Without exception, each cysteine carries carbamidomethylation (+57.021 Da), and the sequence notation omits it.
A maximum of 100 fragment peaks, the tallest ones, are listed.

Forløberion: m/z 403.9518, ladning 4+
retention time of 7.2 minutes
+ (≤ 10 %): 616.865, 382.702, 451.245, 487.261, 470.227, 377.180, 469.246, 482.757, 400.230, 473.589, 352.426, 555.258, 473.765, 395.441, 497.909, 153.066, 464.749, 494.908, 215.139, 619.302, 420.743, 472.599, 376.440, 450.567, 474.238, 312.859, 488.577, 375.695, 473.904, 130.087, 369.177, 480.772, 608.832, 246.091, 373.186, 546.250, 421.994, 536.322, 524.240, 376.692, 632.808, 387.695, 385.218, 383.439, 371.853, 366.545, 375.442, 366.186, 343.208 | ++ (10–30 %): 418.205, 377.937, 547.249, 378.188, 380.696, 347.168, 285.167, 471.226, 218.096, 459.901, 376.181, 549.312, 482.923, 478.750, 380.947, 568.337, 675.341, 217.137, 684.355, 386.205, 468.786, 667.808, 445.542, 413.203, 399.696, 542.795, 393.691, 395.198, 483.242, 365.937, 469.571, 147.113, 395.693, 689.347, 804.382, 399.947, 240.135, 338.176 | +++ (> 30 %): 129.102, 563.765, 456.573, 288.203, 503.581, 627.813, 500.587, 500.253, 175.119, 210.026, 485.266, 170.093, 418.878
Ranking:
* NMLKGQHEKEAGDR, 99%
Mods: none
Calculated mass: 1611.7787 Da
Matched intensity: 41%
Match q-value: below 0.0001
Organism: Mus musculus
Neutral mass: 1611.778 Da
Order not shown by the fragments: G5-Q6, G12-D13
Identified fragments:
| m/z | ion |
|---|---|
| 175.12 | y1+ |
| 218.10 | a2+ |
| 246.09 | b2+ |
| 338.18 | y6++ |
| 347.17 | y3+ |
| 375.44 | y13++++ |
| 375.70 | y13++++ isotope |
| 376.18 | y10+++ |
| 386.21 | internal KEAG |
| 393.69 | y7-H2O++ |
| 399.70 | parent-NH3++++ |
| 399.95 | parent-NH3++++ isotope |
| 418.21 | y4+ |
| 418.88 | y11+++ |
| 451.25 | internal KGQH |
| 456.57 | y12+++ |
| 471.23 | y8++ |
| 500.25 | y13+++ |
| 500.59 | y13+++ isotope |
| 547.25 | y5+ |
| 555.26 | y10-NH3++ |
| 563.77 | y10++ |
| 619.30 | y11-NH3++ |
| 627.81 | y11++ |
| 675.34 | y6+ |
| 684.36 | y12++ |
| 804.38 | y7+ |

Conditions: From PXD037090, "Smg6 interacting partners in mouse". The sample was sourced from Mus musculus. Digested with trypsin. Run on LTQ Orbitrap Elite, fragmented with HCD.